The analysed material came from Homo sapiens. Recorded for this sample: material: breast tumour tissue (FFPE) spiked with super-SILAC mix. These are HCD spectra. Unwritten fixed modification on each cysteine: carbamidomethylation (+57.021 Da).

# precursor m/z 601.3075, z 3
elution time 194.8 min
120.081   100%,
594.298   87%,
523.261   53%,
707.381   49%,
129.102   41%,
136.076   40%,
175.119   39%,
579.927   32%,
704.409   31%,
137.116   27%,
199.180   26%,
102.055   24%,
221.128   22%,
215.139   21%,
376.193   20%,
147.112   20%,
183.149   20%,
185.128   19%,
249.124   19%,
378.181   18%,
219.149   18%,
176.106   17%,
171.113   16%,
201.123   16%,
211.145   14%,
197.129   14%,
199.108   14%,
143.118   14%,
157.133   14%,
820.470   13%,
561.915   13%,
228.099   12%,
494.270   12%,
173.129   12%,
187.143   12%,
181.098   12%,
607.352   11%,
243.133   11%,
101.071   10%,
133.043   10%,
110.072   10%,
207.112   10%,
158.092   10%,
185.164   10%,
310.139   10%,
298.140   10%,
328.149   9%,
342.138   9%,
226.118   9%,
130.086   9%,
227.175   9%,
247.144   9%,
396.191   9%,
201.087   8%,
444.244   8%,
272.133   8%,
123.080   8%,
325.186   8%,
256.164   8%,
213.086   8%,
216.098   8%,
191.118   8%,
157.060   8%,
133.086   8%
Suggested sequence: FTFVCPTEIIAFSNR
Estimated confidence: 0.99
Error: +7.6 ppm
Bonds covered: 8 of 14
Source protein: Peroxiredoxin-2 (PRDX2, P32119)
Location: 47-61
Protein's organism: Homo sapiens
Neutral mass: 1800.901 Da
Peaks accounted for: 102.055 = immonium E, 120.081 = immonium F, 133.043 = immonium C(cam), 158.092 = y1-NH3, 175.119 = y1, 221.128 = a2, 249.124 = b2, 272.133 = y2-NH3, 310.139 = internal PTE-H2O, 328.149 = internal PTE, 376.193 = y3, 378.181 = b3-H2O, 396.191 = b3, 523.261 = y4, 594.298 = y5, 707.381 = y6, 820.470 = y7